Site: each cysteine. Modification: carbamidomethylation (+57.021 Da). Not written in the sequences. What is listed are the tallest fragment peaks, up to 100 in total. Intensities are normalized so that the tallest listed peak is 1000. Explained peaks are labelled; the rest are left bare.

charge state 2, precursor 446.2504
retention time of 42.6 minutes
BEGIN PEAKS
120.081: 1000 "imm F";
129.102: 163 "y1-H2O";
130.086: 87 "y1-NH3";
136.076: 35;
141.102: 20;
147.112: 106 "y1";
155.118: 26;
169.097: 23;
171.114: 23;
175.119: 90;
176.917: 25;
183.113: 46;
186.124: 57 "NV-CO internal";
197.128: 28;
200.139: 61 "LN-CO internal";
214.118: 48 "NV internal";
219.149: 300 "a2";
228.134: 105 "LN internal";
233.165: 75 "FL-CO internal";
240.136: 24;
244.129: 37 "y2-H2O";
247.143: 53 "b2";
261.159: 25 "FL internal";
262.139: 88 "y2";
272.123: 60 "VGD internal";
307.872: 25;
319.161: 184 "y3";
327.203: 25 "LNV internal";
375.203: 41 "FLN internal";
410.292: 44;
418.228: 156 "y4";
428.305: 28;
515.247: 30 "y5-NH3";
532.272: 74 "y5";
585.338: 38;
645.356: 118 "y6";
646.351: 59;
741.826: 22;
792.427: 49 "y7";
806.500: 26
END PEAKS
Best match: VFLNVGDK [99%]
Error: +0.1 ppm | Intensity explained: 84% | Cleavages seen: 7 of 7

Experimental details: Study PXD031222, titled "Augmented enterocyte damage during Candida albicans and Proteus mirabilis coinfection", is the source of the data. Organisms in this study: Candida albicans and Proteus mirabilis HI4320. Sample conditions: strain: HI4320; medium: KBM cell culture medium; treatment: none (unconditioned medium); time: 5 h. Enzyme: trypsin. Acquired on Q Exactive HF.